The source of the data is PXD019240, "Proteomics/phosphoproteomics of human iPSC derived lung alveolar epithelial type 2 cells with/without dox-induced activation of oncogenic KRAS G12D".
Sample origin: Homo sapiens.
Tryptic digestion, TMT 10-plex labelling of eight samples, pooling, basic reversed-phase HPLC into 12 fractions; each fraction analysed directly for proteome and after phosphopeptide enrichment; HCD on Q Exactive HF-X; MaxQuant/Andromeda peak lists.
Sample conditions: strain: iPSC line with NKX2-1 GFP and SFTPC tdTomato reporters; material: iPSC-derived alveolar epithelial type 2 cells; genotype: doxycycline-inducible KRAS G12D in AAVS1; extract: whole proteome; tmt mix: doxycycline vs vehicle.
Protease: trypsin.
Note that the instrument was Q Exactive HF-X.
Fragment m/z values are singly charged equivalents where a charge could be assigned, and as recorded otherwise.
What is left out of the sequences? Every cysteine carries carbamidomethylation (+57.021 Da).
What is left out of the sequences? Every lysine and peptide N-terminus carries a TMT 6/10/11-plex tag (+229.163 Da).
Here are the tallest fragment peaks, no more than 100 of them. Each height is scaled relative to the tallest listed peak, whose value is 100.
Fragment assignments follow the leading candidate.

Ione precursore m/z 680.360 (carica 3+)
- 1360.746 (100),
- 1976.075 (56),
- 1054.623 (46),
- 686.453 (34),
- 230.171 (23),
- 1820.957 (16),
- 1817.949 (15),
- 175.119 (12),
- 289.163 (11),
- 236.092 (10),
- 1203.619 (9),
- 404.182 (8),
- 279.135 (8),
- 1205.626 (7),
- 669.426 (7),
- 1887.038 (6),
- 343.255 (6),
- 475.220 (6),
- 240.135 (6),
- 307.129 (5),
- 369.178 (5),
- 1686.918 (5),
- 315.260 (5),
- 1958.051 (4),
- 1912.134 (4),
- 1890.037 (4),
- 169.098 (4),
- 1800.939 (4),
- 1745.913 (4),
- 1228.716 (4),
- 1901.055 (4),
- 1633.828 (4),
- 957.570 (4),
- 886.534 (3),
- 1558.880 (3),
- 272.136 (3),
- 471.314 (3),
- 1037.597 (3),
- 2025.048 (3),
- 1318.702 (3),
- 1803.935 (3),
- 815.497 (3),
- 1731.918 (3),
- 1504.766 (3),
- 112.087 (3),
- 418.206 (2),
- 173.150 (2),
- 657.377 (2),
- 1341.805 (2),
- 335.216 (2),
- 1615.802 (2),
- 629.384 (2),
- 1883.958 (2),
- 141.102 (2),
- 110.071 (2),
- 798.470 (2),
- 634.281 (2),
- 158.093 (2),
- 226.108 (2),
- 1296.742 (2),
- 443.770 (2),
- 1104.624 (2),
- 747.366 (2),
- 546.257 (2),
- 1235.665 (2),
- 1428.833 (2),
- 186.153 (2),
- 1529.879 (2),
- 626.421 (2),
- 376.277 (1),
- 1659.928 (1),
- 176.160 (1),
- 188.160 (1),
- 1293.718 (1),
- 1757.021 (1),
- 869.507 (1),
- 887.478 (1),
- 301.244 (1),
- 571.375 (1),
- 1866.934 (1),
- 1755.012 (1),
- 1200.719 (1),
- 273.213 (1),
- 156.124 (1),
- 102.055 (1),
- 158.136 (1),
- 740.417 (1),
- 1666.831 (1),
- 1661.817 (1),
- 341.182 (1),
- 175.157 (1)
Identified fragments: [(175.119, "y1"), (289.163, "y2"), (418.206, "y3"), (634.281, "y5"), (747.366, "y6"), (1104.624, "y7"), (1235.665, "y8"), (343.255, "b1"), (471.314, "b2"), (657.377, "b4"), (158.093, "y1-NH3"), (272.136, "y2-NH3"), (1318.702, "y9-CH4SO"), (1504.766, "y11-CH4SO"), (740.417, "b5-CH4SO"), (1228.716, "b7-CH4SO"), (1341.805, "b8-CH4SO"), (1428.833, "b9-CH4SO"), (1686.918, "b11-CH4SO"), (315.260, "a1"), (629.384, "a4"), (102.055, "immonium E"), (112.087, "immonium R-NH3"), (230.171, "whole tag")]
Shortlist:
#1 LQGEM(ox)MKLSEENR (85%)
#2 LQGEMM(ox)KLSEENR (5%)
Same sequence; the site is what is uncertain.
Mods: oxidation on M5; Molecular formula: C79[13C]8H149N21[15N]2O28S2; Calculated mass: 2038.0593 Da; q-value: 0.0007; Protein: Vesicle-associated membrane protein-associated protein A (VAPA, Q9P0L0); Location: 182-194; Order not shown by the fragments: G3-E4, S9-E10